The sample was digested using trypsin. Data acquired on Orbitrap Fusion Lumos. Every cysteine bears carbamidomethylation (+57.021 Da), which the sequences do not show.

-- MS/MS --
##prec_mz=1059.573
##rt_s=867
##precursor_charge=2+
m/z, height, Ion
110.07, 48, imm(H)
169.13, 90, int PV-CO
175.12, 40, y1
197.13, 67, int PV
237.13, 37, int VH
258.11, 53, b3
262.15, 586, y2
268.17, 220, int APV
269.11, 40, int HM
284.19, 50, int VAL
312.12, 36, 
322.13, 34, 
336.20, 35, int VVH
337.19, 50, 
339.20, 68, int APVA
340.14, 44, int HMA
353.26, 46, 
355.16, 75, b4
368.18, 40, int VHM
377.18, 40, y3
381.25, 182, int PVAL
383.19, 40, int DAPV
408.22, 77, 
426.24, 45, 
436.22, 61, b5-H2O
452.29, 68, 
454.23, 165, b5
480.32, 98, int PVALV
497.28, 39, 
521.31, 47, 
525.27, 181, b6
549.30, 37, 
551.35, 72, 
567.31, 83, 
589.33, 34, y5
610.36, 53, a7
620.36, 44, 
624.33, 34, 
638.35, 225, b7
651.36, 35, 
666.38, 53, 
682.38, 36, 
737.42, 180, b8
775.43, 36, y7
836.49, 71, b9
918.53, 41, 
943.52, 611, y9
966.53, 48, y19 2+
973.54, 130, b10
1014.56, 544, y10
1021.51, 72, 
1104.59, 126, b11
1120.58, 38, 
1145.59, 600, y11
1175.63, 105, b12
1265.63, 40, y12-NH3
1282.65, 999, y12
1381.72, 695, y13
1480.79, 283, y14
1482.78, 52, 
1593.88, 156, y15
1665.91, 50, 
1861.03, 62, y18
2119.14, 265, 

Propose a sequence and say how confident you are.
ADAPVALVVHMAPASVLVDSR, 0.99

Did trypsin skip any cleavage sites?
None were missed.

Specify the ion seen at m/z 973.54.
The annotation at m/z 973.54 is b10, which stands for the first 10 residues (ADAPVALVVH), charge 1+.